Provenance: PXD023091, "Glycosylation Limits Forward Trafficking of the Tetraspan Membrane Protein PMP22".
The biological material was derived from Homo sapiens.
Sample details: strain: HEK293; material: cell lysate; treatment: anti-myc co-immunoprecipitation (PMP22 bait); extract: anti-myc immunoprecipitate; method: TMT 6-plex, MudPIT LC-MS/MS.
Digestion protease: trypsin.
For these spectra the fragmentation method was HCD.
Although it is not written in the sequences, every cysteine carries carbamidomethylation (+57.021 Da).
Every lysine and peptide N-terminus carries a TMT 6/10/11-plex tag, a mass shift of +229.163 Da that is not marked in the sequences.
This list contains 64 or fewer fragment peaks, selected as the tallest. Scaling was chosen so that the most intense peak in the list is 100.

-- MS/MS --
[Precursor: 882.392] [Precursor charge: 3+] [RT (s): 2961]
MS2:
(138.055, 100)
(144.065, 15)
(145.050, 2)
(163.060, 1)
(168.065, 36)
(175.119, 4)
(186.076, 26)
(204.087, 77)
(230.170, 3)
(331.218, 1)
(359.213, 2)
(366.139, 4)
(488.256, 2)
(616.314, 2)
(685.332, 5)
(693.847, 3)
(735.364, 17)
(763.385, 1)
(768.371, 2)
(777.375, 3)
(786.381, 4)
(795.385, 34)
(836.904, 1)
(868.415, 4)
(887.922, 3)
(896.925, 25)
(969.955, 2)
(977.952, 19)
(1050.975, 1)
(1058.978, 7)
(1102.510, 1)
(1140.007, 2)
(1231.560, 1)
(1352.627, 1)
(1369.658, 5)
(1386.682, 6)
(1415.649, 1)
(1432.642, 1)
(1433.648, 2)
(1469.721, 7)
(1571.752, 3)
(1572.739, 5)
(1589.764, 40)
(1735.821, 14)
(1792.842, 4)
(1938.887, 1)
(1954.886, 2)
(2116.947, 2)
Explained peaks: y1 = 175.119, b1 = 359.213, b2 = 488.256, b3 = 616.314, b4 = 763.385, a1 = 331.218, ox HexNAc fragment = 138.055, ox HexNAc fragment = 144.065, ox HexNAc-2H2O = 168.065, ox HexNAc-H2O = 186.076, ox HexNAc = 204.087, ox HexHexNAc = 366.139, Y0++ = 693.847, Y1++ = 795.385, Y2++ = 896.925, Y3++ = 977.952, Y4++ = 1058.978, Y5++ = 1140.007, Y0 = 1386.682, Y1 = 1589.764, Y2 = 1792.842, Y3 = 1954.886, Y4 = 2116.947, tag ion = 230.170
ID: EEQFNSTFR with an N-glycan of about 1257 Da, composition not settled, taking the precursor as the M+1 isotope peak
Estimated confidence: highly likely